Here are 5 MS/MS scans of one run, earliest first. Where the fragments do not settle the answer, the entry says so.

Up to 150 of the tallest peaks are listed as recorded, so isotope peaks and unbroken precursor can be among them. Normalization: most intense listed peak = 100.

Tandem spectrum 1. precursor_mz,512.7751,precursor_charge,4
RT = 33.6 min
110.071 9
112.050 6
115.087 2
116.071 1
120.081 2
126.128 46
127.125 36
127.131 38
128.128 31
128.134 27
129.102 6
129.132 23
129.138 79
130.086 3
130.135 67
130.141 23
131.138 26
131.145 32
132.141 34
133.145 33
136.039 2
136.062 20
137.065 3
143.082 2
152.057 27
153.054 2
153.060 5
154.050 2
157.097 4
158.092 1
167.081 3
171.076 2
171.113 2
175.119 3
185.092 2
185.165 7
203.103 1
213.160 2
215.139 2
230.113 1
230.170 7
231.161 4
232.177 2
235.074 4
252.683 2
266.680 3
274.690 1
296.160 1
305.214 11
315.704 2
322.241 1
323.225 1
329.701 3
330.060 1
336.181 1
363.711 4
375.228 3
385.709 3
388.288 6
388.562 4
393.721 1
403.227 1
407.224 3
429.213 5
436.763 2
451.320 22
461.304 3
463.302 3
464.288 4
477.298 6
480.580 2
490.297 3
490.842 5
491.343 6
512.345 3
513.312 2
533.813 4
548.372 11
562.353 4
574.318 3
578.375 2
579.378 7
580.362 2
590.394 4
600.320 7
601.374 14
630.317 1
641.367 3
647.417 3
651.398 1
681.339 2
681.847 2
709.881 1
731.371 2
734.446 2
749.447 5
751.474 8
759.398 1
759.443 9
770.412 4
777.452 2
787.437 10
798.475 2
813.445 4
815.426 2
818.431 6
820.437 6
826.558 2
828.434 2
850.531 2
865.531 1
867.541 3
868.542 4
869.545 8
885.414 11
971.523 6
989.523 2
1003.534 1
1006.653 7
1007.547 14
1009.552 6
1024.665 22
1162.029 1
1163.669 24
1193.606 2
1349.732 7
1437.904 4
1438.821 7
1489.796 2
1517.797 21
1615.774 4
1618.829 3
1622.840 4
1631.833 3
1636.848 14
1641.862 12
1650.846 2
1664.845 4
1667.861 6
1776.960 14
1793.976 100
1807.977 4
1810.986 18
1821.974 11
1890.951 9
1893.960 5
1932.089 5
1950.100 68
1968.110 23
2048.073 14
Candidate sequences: {"[TMTpro]-RAS[Phospho]GEPSVESGRK[TMTpro]": 0.99}
PTMs: a TMTpro tag on the N-terminus, phosphorylation on S3 and a TMTpro tag on K13
Chemical formula: C70[13C]14H145N22[15N]4O30P
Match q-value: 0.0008
Labelled peaks:
- 126.128: reporter
- 127.125: reporter
- 127.131: reporter
- 128.128: reporter
- 128.134: reporter
- 129.132: reporter
- 129.138: reporter
- 130.135: reporter
- 130.141: reporter
- 131.138: reporter
- 131.145: reporter
- 132.141: reporter
- 133.145: reporter
- 231.161: b1++
- 266.680: b2++
- 305.214: whole tag
- 329.701: b4-H3PO4++
- 388.562: y8+++
- 451.320: y1
- 490.297: y6++
- 533.813: y7++
- 590.394: y2-NH3
- 600.320: b9-H3PO4++
- 601.374: b3-H3PO4
- 647.417: y3-NH3
- 681.339: b3-H2O
- 709.881: y11-H3PO4++
- 734.446: y4-NH3
- 751.474: y4
- 787.437: b5-H3PO4
- 885.414: b5
- 971.523: b7-H3PO4
- 1163.669: y8
- 1349.732: y10
- 1489.796: y12-H3PO4
- 2048.073: precursor

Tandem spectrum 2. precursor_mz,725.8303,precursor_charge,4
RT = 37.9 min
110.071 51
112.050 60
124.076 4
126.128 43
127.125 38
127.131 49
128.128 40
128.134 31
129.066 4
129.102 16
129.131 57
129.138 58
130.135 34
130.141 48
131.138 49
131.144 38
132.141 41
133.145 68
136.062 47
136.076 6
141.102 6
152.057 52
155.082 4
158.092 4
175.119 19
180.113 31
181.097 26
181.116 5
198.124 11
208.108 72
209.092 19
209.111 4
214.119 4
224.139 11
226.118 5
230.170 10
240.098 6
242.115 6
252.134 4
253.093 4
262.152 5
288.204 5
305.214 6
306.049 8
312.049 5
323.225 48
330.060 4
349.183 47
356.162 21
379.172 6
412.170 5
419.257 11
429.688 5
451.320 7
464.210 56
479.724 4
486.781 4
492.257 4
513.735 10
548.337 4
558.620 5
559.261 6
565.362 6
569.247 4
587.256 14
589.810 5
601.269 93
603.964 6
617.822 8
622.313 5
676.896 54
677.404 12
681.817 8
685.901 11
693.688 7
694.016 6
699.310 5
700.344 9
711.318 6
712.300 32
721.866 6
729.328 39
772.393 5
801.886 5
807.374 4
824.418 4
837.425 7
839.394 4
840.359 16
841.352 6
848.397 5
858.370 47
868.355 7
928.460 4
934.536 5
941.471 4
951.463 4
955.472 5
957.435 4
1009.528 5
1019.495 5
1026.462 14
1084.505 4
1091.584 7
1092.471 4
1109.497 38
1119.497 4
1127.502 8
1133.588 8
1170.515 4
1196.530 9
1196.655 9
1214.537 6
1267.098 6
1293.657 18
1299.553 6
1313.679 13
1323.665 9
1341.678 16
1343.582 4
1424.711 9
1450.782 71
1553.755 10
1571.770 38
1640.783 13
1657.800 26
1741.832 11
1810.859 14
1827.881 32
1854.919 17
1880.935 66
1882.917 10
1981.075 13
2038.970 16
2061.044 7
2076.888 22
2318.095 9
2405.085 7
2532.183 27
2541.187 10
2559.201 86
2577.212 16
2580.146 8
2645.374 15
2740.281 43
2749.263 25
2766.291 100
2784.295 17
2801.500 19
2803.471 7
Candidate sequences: {"[TMTpro]-QPPGSHLSSYTESTS[Phospho]VEQHDSSR": 0.85, "none of these": 0.15}
PTMs: a TMTpro tag on the N-terminus and phosphorylation on S15
Chemical formula: C111[13C]7H184N33[15N]2O48P
Labelled peaks:
- 110.071: Imm-H
- 126.128: reporter
- 127.125: reporter
- 127.131: reporter
- 128.128: reporter
- 128.134: reporter
- 129.131: reporter
- 129.138: reporter
- 130.135: reporter
- 130.141: reporter
- 131.138: reporter
- 131.144: reporter
- 132.141: reporter
- 133.145: reporter
- 136.076: Imm-Y
- 158.092: y1-NH3
- 175.119: y1
- 242.115: internal PGS
- 252.134: internal PPG
- 262.152: y2
- 305.214: whole tag
- 349.183: y3
- 356.162: y6-H2O++
- 379.172: internal PGSH
- 429.688: y7++
- 464.210: y4
- 492.257: internal PGSHL
- 513.735: y9-H3PO4++
- 589.810: b9-NH3++
- 601.269: y5
- 711.318: y6-H2O
- 712.300: y6-NH3
- 721.866: b11-NH3++
- 729.328: y6
- 840.359: y7-H2O
- 858.370: y7
- 957.435: y8
- 1026.462: y9-H3PO4
- 1091.584: b8-NH3
- 1127.502: y10-H3PO4
- 1214.537: y11-H3PO4
- 1341.678: b10-NH3
- 1343.582: y12-H3PO4
- 1571.770: b12-NH3
- 1657.800: b13-H2O
- 2541.187: b21-H3PO4

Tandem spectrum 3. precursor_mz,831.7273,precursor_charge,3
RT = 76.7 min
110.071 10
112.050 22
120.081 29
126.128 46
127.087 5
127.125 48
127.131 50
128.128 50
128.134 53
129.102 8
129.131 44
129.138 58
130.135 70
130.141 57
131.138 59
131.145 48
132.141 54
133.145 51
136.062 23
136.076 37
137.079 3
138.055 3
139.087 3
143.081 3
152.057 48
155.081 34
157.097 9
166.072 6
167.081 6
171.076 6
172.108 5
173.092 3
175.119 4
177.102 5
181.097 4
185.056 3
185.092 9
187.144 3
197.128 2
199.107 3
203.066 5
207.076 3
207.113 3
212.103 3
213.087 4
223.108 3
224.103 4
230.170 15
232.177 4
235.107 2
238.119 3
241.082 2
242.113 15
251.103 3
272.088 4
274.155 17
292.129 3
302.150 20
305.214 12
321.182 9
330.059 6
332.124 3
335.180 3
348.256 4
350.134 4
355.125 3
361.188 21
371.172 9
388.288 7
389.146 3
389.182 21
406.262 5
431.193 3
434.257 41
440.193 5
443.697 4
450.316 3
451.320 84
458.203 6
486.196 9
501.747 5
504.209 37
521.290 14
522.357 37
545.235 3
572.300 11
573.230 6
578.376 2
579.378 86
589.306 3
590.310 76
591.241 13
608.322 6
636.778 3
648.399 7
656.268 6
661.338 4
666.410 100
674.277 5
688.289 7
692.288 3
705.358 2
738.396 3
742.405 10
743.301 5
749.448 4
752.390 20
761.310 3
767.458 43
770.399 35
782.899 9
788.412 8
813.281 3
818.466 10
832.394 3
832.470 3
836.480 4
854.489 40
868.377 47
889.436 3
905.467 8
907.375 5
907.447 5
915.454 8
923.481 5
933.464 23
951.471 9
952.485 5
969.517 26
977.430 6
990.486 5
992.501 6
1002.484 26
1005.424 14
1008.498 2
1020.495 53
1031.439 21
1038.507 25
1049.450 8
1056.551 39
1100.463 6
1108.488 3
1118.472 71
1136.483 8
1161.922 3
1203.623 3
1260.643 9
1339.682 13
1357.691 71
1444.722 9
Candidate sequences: {"[TMTpro]-ESS[Phospho]PTYSPGFSDSTSGAK[TMTpro]": 0.98}
PTMs: a TMTpro tag on the N-terminus, phosphorylation on S3 and a TMTpro tag on K18
Chemical formula: C92[13C]14H164N21[15N]4O41P
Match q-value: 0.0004
Labelled peaks:
- 120.081: Imm-F
- 126.128: reporter
- 127.087: internal PG-CO
- 127.125: reporter
- 127.131: reporter
- 128.128: reporter
- 128.134: reporter
- 129.131: reporter
- 129.138: reporter
- 130.135: reporter
- 130.141: reporter
- 131.138: reporter
- 131.145: reporter
- 132.141: reporter
- 133.145: reporter
- 136.076: Imm-Y
- 137.079: Imm-Y iso1
- 155.081: internal PG
- 157.097: internal SP-CO
- 167.081: internal SP-H2O
- 181.097: internal PT-H2O
- 185.056: internal SD-H2O
- 185.092: internal SP
- 199.107: internal PT
- 203.066: internal SD
- 207.113: internal FS-CO
- 223.108: internal YS-CO
- 224.103: internal SPG-H2O
- 235.107: internal FS
- 242.113: internal SPG
- 251.103: internal YS
- 292.129: internal GFS
- 302.150: internal PGF
- 305.214: whole tag
- 332.124: internal FSD-H2O
- 350.134: internal FSD
- 389.182: internal SPGF
- 406.262: a1
- 434.257: b1
- 451.320: y1
- 504.209: internal PGFSD
- 521.290: b2
- 522.357: y2
- 579.378: y3
- 590.310: b3-H3PO4
- 591.241: internal PGFSDS
- 648.399: y4-H2O
- 666.410: y4
- 688.289: b3
- 749.448: y5-H2O
- 767.458: y5
- 788.412: b5-H3PO4
- 836.480: y6-H2O
- 854.489: y6
- 868.377: b5-H2O
- 951.471: b6-H3PO4
- 969.517: y7
- 1031.439: b6-H2O
- 1038.507: b7-H3PO4
- 1049.450: b6
- 1056.551: y8
- 1108.488: a7
- 1118.472: b7-H2O
- 1136.483: b7
- 1203.623: y9
- 1260.643: y10
- 1339.682: y11-H2O
- 1357.691: y11
- 1444.722: y12

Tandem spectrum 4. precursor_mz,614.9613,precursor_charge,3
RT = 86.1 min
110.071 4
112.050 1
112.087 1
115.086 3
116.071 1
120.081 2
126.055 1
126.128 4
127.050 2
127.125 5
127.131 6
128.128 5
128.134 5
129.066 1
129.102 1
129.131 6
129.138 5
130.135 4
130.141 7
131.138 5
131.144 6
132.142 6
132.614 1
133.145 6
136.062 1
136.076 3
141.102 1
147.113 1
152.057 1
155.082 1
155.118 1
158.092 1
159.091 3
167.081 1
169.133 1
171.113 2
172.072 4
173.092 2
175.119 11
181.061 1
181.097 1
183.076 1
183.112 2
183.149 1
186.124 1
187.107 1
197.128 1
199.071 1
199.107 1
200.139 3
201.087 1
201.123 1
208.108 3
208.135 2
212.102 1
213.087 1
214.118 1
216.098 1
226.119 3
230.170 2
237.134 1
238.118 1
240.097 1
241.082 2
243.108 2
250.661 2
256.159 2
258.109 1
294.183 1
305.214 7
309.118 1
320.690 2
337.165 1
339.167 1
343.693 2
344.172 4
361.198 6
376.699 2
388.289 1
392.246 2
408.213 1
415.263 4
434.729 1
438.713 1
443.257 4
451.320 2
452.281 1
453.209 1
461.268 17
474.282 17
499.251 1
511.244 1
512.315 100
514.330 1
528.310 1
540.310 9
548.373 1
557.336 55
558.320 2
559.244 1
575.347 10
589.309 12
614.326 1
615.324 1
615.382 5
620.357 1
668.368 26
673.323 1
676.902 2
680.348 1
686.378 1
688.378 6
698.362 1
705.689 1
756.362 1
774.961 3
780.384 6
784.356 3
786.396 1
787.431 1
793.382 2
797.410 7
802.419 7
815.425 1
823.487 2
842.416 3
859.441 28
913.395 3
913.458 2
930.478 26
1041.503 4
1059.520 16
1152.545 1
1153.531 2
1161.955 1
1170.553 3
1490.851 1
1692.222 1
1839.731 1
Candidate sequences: {"[TMTpro]-SS[Phospho]PQEAGNVDIWR": 0.98}
PTMs: a TMTpro tag on the N-terminus and phosphorylation on S2
Chemical formula: C70[13C]7H121N20[15N]2O28P
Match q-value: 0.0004
Labelled peaks:
- 112.087: Imm-R-NH3
- 126.128: reporter
- 127.125: reporter
- 127.131: reporter
- 128.128: reporter
- 128.134: reporter
- 129.131: reporter
- 129.138: reporter
- 130.135: reporter
- 130.141: reporter
- 131.138: reporter
- 131.144: reporter
- 132.142: reporter
- 133.145: reporter
- 158.092: y1-NH3
- 159.091: Imm-W
- 175.119: y1
- 240.097: internal EAG-H2O
- 243.108: internal AGN
- 258.109: internal EAG
- 305.214: whole tag
- 344.172: y2-NH3
- 361.198: y2
- 392.246: b1
- 461.268: b2-H3PO4
- 474.282: y3
- 558.320: b3-H3PO4
- 559.244: b2
- 589.309: y4
- 686.378: b4-H3PO4
- 688.378: y5
- 756.362: a4
- 784.356: b4
- 802.419: y6
- 815.425: b5-H3PO4
- 842.416: y7-NH3
- 859.441: y7
- 913.395: b5
- 913.458: y8-NH3
- 930.478: y8
- 1041.503: y9-H2O
- 1059.520: y9
- 1170.553: y10-NH3

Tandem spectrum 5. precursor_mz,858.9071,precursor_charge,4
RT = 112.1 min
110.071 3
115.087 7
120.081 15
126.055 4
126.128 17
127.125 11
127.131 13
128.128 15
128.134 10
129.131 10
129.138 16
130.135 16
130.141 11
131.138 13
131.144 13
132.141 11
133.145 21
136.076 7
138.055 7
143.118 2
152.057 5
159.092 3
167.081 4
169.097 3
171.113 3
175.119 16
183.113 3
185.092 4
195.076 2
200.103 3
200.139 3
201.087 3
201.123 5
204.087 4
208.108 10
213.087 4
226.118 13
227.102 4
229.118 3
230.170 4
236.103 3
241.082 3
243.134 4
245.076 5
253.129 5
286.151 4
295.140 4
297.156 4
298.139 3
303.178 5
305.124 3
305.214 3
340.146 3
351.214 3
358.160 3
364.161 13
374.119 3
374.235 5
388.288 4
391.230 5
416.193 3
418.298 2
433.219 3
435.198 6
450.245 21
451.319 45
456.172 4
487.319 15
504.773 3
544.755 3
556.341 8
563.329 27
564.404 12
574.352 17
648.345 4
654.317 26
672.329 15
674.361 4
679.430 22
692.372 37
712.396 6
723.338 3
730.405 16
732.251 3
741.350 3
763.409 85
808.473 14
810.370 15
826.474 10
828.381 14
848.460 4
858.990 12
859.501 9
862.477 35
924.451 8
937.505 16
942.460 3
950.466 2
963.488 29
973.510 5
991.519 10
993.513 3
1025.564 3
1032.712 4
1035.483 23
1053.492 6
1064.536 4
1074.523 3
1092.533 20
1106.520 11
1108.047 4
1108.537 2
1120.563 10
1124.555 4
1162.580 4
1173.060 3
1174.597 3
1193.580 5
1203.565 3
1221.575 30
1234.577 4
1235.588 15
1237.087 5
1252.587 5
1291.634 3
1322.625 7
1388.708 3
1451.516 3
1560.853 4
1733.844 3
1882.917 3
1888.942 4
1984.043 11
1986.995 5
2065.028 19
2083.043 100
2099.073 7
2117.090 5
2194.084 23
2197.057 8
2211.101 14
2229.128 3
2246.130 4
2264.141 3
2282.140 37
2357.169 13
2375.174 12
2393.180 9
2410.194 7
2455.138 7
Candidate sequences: {"[TMTpro]-S[Phospho]LSSS[Phospho]PQAQPPRPAELSDEEVAELFQR": 0.70, "[TMTpro]-S[Phospho]LSS[Phospho]SPQAQPPRPAELSDEEVAELFQR": 0.25}
Labelled peaks, taking the likeliest candidate:
- 120.081: Imm-F
- 126.128: reporter
- 127.125: reporter
- 127.131: reporter
- 128.128: reporter
- 128.134: reporter
- 129.131: reporter
- 129.138: reporter
- 130.135: reporter
- 130.141: reporter
- 131.138: reporter
- 131.144: reporter
- 132.141: reporter
- 133.145: reporter
- 143.118: internal VA-CO
- 169.097: internal PA
- 171.113: internal VA
- 175.119: y1
- 183.113: internal LS-H2O
- 200.103: internal QA
- 201.087: internal AE
- 201.123: internal LS
- 226.118: internal PQ
- 229.118: internal EV
- 243.134: internal EL
- 245.076: internal DE
- 286.151: y2-NH3
- 297.156: internal PQA
- 298.139: internal PAE
- 303.178: y2
- 305.214: whole tag
- 351.214: internal PPR
- 358.160: internal EEV
- 374.119: internal DEE
- 433.219: y3-NH3
- 450.245: y3
- 487.319: b2-H3PO4
- 563.329: y4
- 574.352: b3-H3PO4
- 648.345: internal PPRPAE
- 654.317: b3-H2O
- 672.329: b3
- 674.361: y5-H2O
- 692.372: y5
- 741.350: b4-H2O
- 763.409: y6
- 828.381: b5-H3PO4
- 862.477: y7
- 950.466: b15-H3PO4++
- 973.510: y8-H2O
- 991.519: y8
- 1053.492: b7-H3PO4
- 1108.047: b18-H3PO4++
- 1120.563: y9
- 1235.588: y10
- 1237.087: b20-H3PO4++
- 1252.587: b9-H3PO4
- 1322.625: y11
- 1888.942: y16
- 2065.028: y18-H2O
- 2083.043: y18
- 2194.084: y19-NH3
- 2211.101: y19
- 2264.141: y20-H2O
- 2282.140: y20
- 2393.180: y21-NH3
- 2410.194: y21

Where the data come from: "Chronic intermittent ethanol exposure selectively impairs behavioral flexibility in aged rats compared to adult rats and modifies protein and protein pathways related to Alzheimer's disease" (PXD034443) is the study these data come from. Sample organism: Rattus norvegicus. Sample details: material: hippocampus; time: young adult (8 weeks old at start); extract: phosphopeptide enrichment; tmt mix: ethanol gavage and water gavage rats; fraction: 10. The proteins underwent trypsin digestion. The mass spectrometer was Q Exactive HF.